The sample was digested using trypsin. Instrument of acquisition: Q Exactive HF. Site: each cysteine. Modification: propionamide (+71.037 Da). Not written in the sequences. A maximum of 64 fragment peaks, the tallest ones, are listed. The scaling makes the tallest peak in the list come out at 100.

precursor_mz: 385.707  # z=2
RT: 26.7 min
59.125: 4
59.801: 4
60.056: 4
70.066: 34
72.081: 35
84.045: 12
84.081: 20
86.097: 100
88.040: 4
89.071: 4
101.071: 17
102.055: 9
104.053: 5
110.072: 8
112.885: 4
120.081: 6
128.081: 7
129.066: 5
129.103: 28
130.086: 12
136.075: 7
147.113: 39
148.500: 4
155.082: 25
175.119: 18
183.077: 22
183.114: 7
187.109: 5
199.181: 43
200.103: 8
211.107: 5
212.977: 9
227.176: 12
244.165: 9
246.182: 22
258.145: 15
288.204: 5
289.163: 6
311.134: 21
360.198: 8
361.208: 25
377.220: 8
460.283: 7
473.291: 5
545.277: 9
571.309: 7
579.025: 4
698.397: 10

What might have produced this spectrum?
[-17.0265]-QAQVDVK, 99%

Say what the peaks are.
y1 at 147.113; y2 at 246.182; y3 at 361.208; y4 at 460.283; b2 at 183.077; b3 at 311.134; y1-H2O at 129.103; y1-NH3 at 130.086; y5-NH3 at 571.309; a1 at 84.045; a2 at 155.082; imm(V) at 72.081; imm(K-NH3) at 84.081; imm(D) at 88.040; imm(Q) at 101.071

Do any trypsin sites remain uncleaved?
Count: 0.

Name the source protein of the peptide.
Succinate--CoA ligase [ADP-forming] subunit beta, mitochondrial (SUCLA2, Q148D5), residues 452 to 458.